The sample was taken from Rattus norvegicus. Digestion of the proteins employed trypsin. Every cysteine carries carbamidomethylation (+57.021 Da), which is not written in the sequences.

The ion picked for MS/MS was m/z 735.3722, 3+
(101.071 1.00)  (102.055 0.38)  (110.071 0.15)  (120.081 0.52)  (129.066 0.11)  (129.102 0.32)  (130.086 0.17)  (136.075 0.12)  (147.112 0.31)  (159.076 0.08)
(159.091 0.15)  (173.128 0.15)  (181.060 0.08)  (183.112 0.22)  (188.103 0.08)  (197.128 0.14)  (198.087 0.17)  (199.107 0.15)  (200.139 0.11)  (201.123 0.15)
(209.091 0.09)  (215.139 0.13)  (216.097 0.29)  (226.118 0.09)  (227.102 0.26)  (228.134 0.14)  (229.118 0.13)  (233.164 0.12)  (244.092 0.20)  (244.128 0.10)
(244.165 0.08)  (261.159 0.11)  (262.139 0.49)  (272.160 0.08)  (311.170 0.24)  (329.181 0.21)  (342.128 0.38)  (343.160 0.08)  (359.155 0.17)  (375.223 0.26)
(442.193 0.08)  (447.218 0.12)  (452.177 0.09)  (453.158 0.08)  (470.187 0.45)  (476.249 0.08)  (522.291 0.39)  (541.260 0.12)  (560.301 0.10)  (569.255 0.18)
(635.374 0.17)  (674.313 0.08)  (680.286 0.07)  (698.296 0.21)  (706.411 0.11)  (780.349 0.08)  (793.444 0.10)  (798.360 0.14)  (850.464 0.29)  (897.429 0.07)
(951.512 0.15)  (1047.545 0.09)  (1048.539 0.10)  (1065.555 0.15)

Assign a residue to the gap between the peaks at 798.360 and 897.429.
The peaks are 99.069 apart, matching valine (V) with residue mass 99.068.

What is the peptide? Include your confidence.
LSQPEDQVEINTGSALFIDK - very strong, 99%

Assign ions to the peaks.
| m/z | ion |
|---|---|
| 147.112 | y1+ |
| 262.139 | y2+ |
| 375.223 | y3+ |
| 522.291 | y4+ |
| 635.374 | y5+ |
| 706.411 | y6+ |
| 793.444 | y7+ |
| 850.464 | y8+ |
| 951.512 | y9+ |
| 1065.555 | y10+ |
| 201.123 | b2+ |
| 329.181 | b3+ |
| 798.360 | b7+ |
| 897.429 | b8+ |
| 129.102 | y1-H2O+ |
| 130.086 | y1-NH3+ |
| 244.128 | y2-H2O+ |
| 1047.545 | y10-H2O+ |
| 183.112 | b2-H2O+ |
| 311.170 | b3-H2O+ |
| 780.349 | b7-H2O+ |
| 173.128 | a2+ |
| 198.087 | internal GSA-H2O |
| 216.097 | internal GSA |
| 272.160 | internal SAL |
| 342.128 | internal PED |
| 343.160 | internal DQV |
| 442.193 | internal SQPE |
| 470.187 | internal QPED |
| 569.255 | internal PEDQV |
| 698.296 | internal PEDQVE |
| 101.071 | imm Q |
| 102.055 | imm E |
| 120.081 | imm F |

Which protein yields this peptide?
Serine protease inhibitor A3L (Serpina3l, P05544), residues 122 to 141.

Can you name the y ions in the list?
y1, y2, y3, y4, y5, y6, y7, y8, y9 and y10.

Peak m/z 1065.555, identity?
The signal at m/z 1065.555 is annotated y10+: the last 10 residues (NTGSALFIDK), charge 1+.